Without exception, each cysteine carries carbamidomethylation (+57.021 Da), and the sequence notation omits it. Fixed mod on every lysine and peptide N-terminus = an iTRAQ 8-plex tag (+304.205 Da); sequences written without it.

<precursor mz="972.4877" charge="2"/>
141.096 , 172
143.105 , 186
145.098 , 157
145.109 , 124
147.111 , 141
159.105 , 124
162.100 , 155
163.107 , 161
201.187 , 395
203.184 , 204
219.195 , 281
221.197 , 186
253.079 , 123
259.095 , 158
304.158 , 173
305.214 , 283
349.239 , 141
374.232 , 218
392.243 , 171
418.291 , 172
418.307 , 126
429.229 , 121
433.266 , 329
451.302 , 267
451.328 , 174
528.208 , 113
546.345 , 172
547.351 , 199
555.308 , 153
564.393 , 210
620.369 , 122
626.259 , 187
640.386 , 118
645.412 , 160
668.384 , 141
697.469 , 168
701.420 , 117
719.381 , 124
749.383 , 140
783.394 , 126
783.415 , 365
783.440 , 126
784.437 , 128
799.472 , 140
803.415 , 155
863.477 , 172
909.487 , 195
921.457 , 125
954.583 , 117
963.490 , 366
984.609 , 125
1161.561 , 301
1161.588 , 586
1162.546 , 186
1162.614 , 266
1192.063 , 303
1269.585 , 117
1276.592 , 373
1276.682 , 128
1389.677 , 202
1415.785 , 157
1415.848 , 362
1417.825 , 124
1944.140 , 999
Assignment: SYLN[+0.9840]GMGIQWSNIR - 0.85
Elemental formula: C79[13C]7H134N23[15N]O25S; Calculated monoisotopic mass: 1942.9878 Da; Precursor mass error: -13.9 ppm; Backbone bonds with an ion: 5 of 13; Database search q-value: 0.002; Species: Arachis hypogaea; Stretches of unproven order: G5-I8, Q9-R14
Marked peaks:
ion	m/z
y6	803.415
y10	1161.588
y11	1276.592
y12	1389.677
b1	392.243
b2	555.308
b3	668.384
b4	783.415
a3	640.386
parent-H2O++	963.490
tag ion	305.214

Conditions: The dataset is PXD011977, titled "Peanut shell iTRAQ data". The sample is from Arachis hypogaea. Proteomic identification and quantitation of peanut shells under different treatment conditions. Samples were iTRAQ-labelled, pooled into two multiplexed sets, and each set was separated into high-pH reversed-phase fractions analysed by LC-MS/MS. The sample: run type: fraction series; material: shell; extract: high-pH reversed-phase peptide fraction; itraq channels: mixed treatment conditions. The protease here was trypsin. The instrument was TripleTOF 5600.